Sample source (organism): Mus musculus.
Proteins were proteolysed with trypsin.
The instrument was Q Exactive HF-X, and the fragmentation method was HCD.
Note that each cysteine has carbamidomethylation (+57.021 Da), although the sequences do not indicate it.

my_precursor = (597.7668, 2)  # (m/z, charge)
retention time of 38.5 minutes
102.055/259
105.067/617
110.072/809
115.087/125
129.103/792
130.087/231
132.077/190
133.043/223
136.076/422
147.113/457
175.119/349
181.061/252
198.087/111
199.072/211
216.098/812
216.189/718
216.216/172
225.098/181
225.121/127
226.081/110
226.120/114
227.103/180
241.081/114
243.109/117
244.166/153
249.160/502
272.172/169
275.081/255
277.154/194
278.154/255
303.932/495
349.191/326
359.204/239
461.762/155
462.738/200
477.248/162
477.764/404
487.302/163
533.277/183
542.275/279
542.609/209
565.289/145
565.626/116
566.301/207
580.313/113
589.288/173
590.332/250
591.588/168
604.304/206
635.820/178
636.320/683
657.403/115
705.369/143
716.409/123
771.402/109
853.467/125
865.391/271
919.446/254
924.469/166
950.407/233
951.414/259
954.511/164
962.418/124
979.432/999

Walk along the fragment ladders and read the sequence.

Precursor m/z 597.7668 at 2+ works out to 1193.519 Da neutral mass.

y ladder, read from the C-terminal end, beginning with water plus a proton (19.018):
y1 147.113: +128.095 = K
y2 278.154: +131.041 = M
y3 349.191: +71.037 = A
y4 477.248: +128.057 = Q
y5 590.332: +113.084 = L/I
y6 705.369: +115.037 = D
y7 865.391: +160.022 = C(+57.02)
y8 979.432: +114.041 = N
From the last y ion to the intact peptide (MH+): 215.09 = a gap that fits N + T, or Q + S (order open)

What the steps support is <215.09>NCDLQAMK; they leave the rest open. Mass does not tell L from I, so L stands for either.

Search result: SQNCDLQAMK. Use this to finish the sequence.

- SQ: calculated 215.091, observed 215.09
Whole peptide: calculated 1193.517 Da, measured 1193.519.

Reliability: 0.99
Fragment matches:
y1-H2O	129.103
y1-NH3	130.087
Imm-C(cam)	133.043
y1	147.113
b2-H2O	198.087
b2-NH3	199.072
b2	216.098
y2	278.154
y3	349.191
y4	477.248
y5	590.332
y6	705.369
y7	865.391
y8-NH3	962.418
y8	979.432